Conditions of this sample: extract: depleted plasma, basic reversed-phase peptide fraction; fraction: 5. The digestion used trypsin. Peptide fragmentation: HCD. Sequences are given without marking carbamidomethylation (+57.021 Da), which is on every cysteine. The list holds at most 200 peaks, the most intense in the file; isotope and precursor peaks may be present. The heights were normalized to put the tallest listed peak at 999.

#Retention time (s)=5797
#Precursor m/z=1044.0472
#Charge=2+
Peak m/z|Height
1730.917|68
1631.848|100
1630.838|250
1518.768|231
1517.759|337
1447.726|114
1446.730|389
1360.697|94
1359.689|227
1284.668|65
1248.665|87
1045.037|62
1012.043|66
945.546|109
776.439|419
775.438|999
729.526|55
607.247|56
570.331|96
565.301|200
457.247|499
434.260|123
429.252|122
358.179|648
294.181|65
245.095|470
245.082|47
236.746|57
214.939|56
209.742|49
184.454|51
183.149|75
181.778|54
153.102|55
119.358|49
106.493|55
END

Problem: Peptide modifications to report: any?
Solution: Yes, specifically oxidation on M2.

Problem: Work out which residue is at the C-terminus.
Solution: K, lysine.

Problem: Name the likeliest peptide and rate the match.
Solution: PM(+15.99)LVLASGDNQGIPIMSSIK
Conf.: very high

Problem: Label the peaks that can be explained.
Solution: b_2 = 245.10, b_3-CH4SO = 294.18, b_3 = 358.18, a_4 = 429.25, y_4 = 434.26, b_4 = 457.25, y_5 = 565.30, b_5 = 570.33, y_7 = 775.44, y_7 isotope = 776.44, y_9 = 945.55, parent-CH4SO++ = 1012.04, b_13-CH4SO = 1248.67, y_12-H2O = 1284.67, y_13 = 1359.69, y_13 isotope = 1360.70, y_14 = 1446.73, y_14 isotope = 1447.73, y_15 = 1517.76, y_15 isotope = 1518.77, y_16 = 1630.84, y_16 isotope = 1631.85

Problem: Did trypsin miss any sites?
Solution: No site was missed.

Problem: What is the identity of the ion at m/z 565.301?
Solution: Identity of m/z 565.301: y_5 - the last 5 residues (MSSIK), charge 1+.

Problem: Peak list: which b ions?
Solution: b2, b3, b4 and b5.

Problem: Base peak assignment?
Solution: Assignment for m/z 775.438: y_7, i.e. the last 7 residues (PIMSSIK), charge 1+.